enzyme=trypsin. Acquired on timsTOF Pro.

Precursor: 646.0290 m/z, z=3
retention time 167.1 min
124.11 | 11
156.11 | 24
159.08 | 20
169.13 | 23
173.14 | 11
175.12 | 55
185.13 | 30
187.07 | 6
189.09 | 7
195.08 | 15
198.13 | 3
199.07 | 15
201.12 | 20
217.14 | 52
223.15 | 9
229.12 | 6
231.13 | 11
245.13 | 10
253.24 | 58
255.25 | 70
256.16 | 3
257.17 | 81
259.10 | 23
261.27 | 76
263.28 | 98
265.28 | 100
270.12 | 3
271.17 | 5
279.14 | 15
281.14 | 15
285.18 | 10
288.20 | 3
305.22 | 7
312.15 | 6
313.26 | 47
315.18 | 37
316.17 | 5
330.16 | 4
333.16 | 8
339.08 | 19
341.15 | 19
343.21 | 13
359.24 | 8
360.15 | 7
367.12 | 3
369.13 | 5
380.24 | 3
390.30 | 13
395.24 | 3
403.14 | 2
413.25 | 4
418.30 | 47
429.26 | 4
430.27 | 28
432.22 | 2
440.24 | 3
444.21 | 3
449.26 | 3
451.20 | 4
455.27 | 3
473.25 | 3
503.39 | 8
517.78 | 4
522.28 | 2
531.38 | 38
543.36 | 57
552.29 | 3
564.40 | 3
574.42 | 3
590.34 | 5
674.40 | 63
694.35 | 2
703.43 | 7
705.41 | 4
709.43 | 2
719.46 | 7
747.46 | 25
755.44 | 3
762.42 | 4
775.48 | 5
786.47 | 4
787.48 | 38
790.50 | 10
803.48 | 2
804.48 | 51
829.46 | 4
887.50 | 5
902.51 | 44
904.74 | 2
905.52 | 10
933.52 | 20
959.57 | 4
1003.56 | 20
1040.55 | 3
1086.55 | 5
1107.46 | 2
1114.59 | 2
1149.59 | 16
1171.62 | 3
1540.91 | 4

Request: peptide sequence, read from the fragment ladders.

Precursor neutral mass is 1935.065 Da (m/z 646.0290, charge state 3+).

y series from the C-terminal end, starting value H2O + H+ (19.018):
y1 175.12: +156.10 = R
y2 288.20: +113.08 = L/I
y3 359.24: +71.04 = A
y4 430.27: +71.03 = A
y5 543.36: +113.09 = L/I
y6 674.40: +131.04 = M
y7 787.48: +113.08 = L/I
y8 902.51: +115.03 = D
y9 1003.56: +101.05 = T
Mass difference, last y ion to MH+: 932.51 = unidentified residues

b ladder, read from the N-terminal end, beginning with a proton (1.007):
b1 418.30: +417.29 = L/I with the terminal +304.21
b2 531.38: +113.08 = L/I
b4 747.46: +216.08 = a gap that may be D + T, or E + S (this step gives no order)
b5 804.48: +57.02 = G
b6 933.52: +129.04 = E
b8 1149.59: +216.07 = a gap that may be D + T, or E + S (this step gives no order)

The steps fix (tmtpro)-LL[gap 216.08]GETDLMLAALR, where a mass stands for residues that they leave open. I and L are not distinguished.

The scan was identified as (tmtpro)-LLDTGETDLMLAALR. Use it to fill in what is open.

- DT: calculated 216.075, observed 216.08
The whole peptide comes to 1935.067 Da, against 1935.065 measured.

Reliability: firm, 99%
Identified fragments: 674.40 [y6]; 543.36 [y5]; 175.12 [y1]; 804.48 [b5]; 418.30 [b1]; 902.51 [y8]; 787.48 [y7]; 531.38 [b2]; 430.27 [y4]; 747.46 [b4]; 933.52 [b6]; 1003.56 [y9]; 1149.59 [b8]; 390.30 [a1]; 905.52 [a6]; 503.39 [a2]; 359.24 [y3]; 719.46 [a4]; 271.17 [y2-NH3]; 316.17 [int MLA]; 786.47 [b5-H2O]; 413.25 [y4-NH3]; 288.20 [y2]; 1171.62 [y11-H2O]; 694.35 [y13-H2O 2+]; 1114.59 [y10-H2O]; 403.14 [int DTGE]